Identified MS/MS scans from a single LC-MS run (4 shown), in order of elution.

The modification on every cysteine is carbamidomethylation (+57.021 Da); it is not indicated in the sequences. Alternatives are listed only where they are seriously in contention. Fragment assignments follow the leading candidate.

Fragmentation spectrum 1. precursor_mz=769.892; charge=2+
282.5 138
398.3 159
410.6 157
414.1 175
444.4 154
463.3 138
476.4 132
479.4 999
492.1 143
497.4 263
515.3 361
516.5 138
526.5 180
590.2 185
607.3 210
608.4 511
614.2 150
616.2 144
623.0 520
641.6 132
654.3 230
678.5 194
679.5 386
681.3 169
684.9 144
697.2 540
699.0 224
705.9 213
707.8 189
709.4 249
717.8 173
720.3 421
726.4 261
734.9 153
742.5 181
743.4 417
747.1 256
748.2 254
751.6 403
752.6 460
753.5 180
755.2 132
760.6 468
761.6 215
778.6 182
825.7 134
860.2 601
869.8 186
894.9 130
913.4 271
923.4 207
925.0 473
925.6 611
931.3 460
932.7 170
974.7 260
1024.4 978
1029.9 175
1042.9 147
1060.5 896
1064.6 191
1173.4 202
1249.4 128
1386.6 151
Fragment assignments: y4 = 479.4 | y5 +E = 608.4 | y6 +A = 679.5 | y7 +V = 778.6 | y8 +F = 925.6 | y8++ = 463.3 | y9 +V = 1024.4 | b5 = 515.3 | b6 +V = 614.2 | b8 +FV = 860.2 | b9 +A = 931.3 | b10 +E = 1060.5 | b13 +PDN = 1386.6 | y5-H2O = 590.2 | b4-H2O = 398.3 | b5-H2O = 497.4 | b7-H2O = 743.4 | b9-H2O = 913.4 | precursor-H2O++ = 760.6
Top candidate: TGQEVVFVAEPDNK[Label:13C(6)]
Chance of being right: 0.99

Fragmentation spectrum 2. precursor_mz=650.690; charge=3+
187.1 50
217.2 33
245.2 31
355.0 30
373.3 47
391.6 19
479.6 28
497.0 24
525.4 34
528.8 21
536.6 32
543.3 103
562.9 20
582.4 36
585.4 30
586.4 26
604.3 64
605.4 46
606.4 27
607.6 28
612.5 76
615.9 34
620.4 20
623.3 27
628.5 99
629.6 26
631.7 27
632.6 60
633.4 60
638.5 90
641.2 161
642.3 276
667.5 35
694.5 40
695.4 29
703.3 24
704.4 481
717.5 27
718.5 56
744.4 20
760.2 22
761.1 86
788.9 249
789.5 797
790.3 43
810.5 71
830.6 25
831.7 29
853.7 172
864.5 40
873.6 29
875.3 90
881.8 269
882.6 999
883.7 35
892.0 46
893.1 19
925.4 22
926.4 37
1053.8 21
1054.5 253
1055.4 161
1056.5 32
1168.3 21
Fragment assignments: y6 = 667.5 | y13++ = 704.4 | y14++ +L = 761.1 | y15++ +G = 789.5 | y17++ +GE = 882.6 | b2 +DA = 187.1 | b4 +GE = 373.3 | b6 +GL = 543.3 | b13++ = 642.3 | b7-H2O = 638.5
Top candidate: DAGEGLLAVQITDPEGK[Label:13C(6)]PK[Label:13C(6)]
Chance of being right: 0.99

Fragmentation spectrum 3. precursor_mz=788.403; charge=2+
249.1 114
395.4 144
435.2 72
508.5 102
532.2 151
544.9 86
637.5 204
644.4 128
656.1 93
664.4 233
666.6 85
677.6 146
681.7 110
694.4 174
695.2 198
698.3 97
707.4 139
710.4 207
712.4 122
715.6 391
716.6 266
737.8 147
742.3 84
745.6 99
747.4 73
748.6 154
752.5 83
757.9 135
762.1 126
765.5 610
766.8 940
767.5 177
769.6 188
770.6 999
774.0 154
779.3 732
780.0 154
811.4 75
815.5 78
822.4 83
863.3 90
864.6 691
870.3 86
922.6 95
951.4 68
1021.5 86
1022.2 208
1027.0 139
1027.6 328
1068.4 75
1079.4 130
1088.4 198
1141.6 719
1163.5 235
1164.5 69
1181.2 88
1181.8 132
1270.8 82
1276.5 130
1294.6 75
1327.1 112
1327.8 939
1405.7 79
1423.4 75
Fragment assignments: y3 +LEK[Label:13C(6)] = 395.4 | y4 +L = 508.5 | y5 +E = 637.5 | y6 +Q = 765.5 | y7 +V = 864.6 | y8 +Y = 1027.6 | y9 +N = 1141.6 | y10 +E = 1270.8 | y11 +G = 1327.8 | y11++ = 664.4 | b2 +TF = 249.1 | b4 +GE = 435.2 | b6 +NY = 712.4 | b7 +V = 811.4 | b9 +QE = 1068.4 | b11 +LL = 1294.6 | y6-H2O = 747.4 | b5-NH3 = 532.2 | b6-H2O = 694.4 | b10-H2O = 1163.5 | b12-H2O = 1405.7 | precursor-H2O++ = 779.3
Top candidate: TFGENYVQELLEK[Label:13C(6)]
Chance of being right: 0.99

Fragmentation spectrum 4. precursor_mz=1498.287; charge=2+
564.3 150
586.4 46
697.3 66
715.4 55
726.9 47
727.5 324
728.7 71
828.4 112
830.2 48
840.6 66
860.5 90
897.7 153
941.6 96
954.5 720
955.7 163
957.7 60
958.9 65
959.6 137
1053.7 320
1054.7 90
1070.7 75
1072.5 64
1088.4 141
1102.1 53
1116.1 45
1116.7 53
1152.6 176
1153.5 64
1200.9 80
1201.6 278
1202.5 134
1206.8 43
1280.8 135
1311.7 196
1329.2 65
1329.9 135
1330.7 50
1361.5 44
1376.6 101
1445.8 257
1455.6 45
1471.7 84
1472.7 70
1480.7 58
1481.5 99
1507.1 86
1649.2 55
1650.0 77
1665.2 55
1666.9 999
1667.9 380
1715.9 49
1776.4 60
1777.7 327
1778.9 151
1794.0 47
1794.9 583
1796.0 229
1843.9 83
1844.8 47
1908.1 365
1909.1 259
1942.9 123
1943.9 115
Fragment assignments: y5 = 564.3 | y6 +Y = 727.5 | y7 +I = 840.6 | y8 +G = 897.7 | y9 +G = 954.5 | y10 +V = 1053.7 | y11 +V = 1152.6 | y12 +Q = 1280.8 | y14 +PE = 1507.1 | y15 +C = 1666.9 | y16 +Q = 1794.9 | y17 +I = 1908.1 | y21++ = 1206.8 | y24++ +EPI = 1376.6 | b7 = 860.5 | b8 +V = 959.6 | b9 +E = 1088.4 | b10 +I = 1201.6 | b11 +Q = 1329.9 | b14 +CPE = 1715.9 | b15 +Q = 1843.9 | b16 +V = 1942.9 | y15-NH3 = 1650.0 | y20-H2O++ = 1116.1 | b8-H2O = 941.6 | b9-H2O = 1070.7 | b12-H2O = 1471.7 | b11-H2O or y23++ = 1311.7 | y6 isotope = 728.7 | y9 isotope = 955.7 | y10 isotope = 1054.7 | y11 isotope = 1153.5 | b10 isotope = 1202.5 | b11 isotope = 1330.7 | y15 isotope = 1667.9 | y16 isotope = 1796.0 | b15 isotope = 1844.8 | y17 isotope = 1909.1 | b16 isotope = 1943.9
Top candidate: LMEPIYLVEIQCPEQVVGGIYGVLNR[Label:13C(6)]
Chance of being right: 0.99

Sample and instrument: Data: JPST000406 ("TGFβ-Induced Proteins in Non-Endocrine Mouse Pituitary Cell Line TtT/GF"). Organism(s): Mus musculus. Sample conditions: strain: TtT/GF; material: cultured cells; silac mix: vehicle (light) and SB431542 TGFβ receptor I inhibitor (heavy); fraction: fraction 2. Protein cleavage by trypsin. Which instrument? LTQ Orbitrap. Low-resolution MS/MS; allow 0.5 m/z on fragment masses.